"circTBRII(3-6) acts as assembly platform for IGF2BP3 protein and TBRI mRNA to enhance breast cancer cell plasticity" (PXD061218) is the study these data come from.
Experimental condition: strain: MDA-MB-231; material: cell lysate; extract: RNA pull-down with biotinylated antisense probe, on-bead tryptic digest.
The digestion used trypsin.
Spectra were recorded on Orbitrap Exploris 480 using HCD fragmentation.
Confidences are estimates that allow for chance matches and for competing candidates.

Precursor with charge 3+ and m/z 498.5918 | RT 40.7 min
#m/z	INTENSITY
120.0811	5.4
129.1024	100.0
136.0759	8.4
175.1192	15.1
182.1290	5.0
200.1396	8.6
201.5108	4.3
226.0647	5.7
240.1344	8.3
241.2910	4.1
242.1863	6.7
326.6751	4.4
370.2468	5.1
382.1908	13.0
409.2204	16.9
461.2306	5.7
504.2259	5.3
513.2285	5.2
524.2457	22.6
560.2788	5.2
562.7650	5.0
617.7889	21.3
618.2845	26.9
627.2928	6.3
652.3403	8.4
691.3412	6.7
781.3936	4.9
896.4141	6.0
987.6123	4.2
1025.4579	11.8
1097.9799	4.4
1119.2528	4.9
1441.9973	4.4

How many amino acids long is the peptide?
It has 12 residues.

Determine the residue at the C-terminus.
R, arginine.

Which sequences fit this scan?
LKQVEDEKN(deam)SFR
Chance of being right: 0.98
Could also be: none

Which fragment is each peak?
- 120.0811: imm. F
- 175.1192: y1
- 242.1863: b2
- 326.6751: y5²⁺
- 370.2468: b3
- 382.1908: y6-H2O²⁺
- 409.2204: y3
- 504.2259: y8-H2O²⁺
- 513.2285: y8²⁺
- 524.2457: y4
- 562.7650: y9²⁺
- 617.7889: y10-H2O²⁺
- 618.2845: y10-NH3²⁺
- 652.3403: y5
- 781.3936: y6
- 896.4141: y7
- 1025.4579: y8

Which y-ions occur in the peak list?
y1, y3, y4, y5, y6, y7, y8 and y9.